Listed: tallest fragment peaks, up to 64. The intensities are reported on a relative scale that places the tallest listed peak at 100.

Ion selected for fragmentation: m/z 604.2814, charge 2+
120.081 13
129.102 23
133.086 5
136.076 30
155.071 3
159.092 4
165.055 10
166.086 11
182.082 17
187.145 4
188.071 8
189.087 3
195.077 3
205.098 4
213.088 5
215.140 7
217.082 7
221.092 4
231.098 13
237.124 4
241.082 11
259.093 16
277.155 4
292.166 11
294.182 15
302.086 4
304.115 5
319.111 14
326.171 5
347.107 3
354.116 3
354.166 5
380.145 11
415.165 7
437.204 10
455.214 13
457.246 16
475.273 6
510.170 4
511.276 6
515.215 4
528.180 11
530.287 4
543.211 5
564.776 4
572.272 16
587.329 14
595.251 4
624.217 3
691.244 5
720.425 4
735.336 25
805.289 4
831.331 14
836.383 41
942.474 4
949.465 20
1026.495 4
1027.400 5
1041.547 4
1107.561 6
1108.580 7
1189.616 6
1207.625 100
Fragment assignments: 120.081: imm(F) | 136.076: imm(Y) | 166.086: y1+ | 231.098: a2+ | 241.082: b2-H2O+ | 259.093: b2+ | 277.155: y2-NH3+ | 294.182: y2+ | 354.166: b3-H2O+ | 380.145: int TYD | 455.214: b4-H2O+ | 457.246: y3+ | 543.211: int TYDY | 572.272: y4+ | 735.336: y5+ | 836.383: y6+ | 949.465: y7+
Match: EELTYDYKF (50%); else EEITYDYKF (50%)
The sequence fits with Ile and with Leu.

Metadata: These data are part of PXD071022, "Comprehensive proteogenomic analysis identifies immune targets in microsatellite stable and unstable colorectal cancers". Material from Homo sapiens was analysed. Recorded for this sample: material: primary tumor tissue (colon); clinical group: colorectal signet ring cell carcinoma; extract: HLA class I peptides (W6/32 immunoprecipitation). The peptides went into the measurement without being digested by a protease. Instrument: Orbitrap Ascend.